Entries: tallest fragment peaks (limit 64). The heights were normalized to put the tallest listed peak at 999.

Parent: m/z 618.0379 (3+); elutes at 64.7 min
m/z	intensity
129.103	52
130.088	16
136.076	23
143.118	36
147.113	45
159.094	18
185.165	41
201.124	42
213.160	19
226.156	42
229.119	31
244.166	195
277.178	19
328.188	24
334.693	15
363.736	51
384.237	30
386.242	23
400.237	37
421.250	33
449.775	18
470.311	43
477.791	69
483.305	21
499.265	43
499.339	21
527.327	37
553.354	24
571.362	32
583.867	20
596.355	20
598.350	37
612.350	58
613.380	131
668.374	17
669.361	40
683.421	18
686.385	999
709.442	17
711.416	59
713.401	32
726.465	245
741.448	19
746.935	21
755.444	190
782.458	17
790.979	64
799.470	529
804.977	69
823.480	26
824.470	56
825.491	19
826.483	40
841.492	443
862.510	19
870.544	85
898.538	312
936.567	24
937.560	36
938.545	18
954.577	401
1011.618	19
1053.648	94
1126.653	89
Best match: RLSLTDIVIDINRVPK
Posterior probability: 99%
Molecular formula: C82H146N24O24; Theoretical neutral mass: 1851.0942 Da; Precursor error: -1.2 ppm; Matched intensity: 90%; Cleavages seen: 12 of 15; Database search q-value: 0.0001; Neutral mass: 1851.092 Da; Order taken from the database: R1-L4
Peak assignments:
129.103	52	y(1)-H2O+
130.088	16	y(1)-NH3+
136.076	23	?
143.118	36	?
147.113	45	y(1)+
159.094	18	?
185.165	41	IV-CO internal
201.124	42	LS internal
213.160	19	IV internal
226.156	42	y(2)-H2O+
229.119	31	DI internal
244.166	195	y(2)+
277.178	19	b(5)-H2O++
328.188	24	DIV internal
334.693	15	b(6)-H2O++
363.736	51	y(6)++
384.237	30	INR internal
386.242	23	?
400.237	37	b(7)++
421.250	33	y(7)++
449.775	18	b(8)++
470.311	43	b(4)+
477.791	69	y(8)++
483.305	21	INRV internal
499.265	43	DINR internal
499.339	21	y(4)+
527.327	37	y(9)++
553.354	24	?
571.362	32	b(5)+
583.867	20	y(10)++
596.355	20	y(5)-NH3+
598.350	37	?
612.350	58	?
613.380	131	y(5)+
668.374	17	b(6)-H2O+
669.361	40	b(6)-NH3+
683.421	18	?
686.385	999	b(6)+
709.442	17	y(6)-NH3+
711.416	59	?
713.401	32	?
726.465	245	y(6)+
741.448	19	?
746.935	21	b(13)-NH3++
755.444	190	b(13)++
782.458	17	?
790.979	64	?
799.470	529	b(7)+
804.977	69	b(14)++
823.480	26	y(7)-H2O+
824.470	56	y(7)-NH3+
825.491	19	?
826.483	40	?
841.492	443	y(7)+
862.510	19	?
870.544	85	a(8)+
898.538	312	b(8)+
936.567	24	y(8)-H2O+
937.560	36	?
938.545	18	?
954.577	401	y(8)+
1011.618	19	b(9)+
1053.648	94	y(9)+
1126.653	89	b(10)+

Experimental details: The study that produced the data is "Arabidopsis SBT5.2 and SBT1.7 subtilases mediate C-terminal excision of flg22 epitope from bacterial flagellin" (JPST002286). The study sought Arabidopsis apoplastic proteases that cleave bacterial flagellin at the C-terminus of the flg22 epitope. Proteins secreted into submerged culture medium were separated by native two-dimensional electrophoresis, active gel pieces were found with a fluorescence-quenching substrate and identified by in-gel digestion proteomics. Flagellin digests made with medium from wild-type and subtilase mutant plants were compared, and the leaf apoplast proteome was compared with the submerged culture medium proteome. Apoplastic fluid or o-chlorophenol-extracted culture medium proteins (or gel pieces) reduced with TCEP, alkylated, Lys-C/trypsin digested, C18 desalted; flagellin digests extracted without trypsin. Nano-LC C18, Q Exactive DDA, HCD top10. The sample: organism: Arabidopsis thaliana; strain: Columbia; material: submerged culture medium; genotype: wild type; medium: B5 liquid medium with 1% sucrose; extract: Lys-C/trypsin digest. The protease here was trypsin. Spectra were acquired by HCD fragmentation; the instrument was Q Exactive.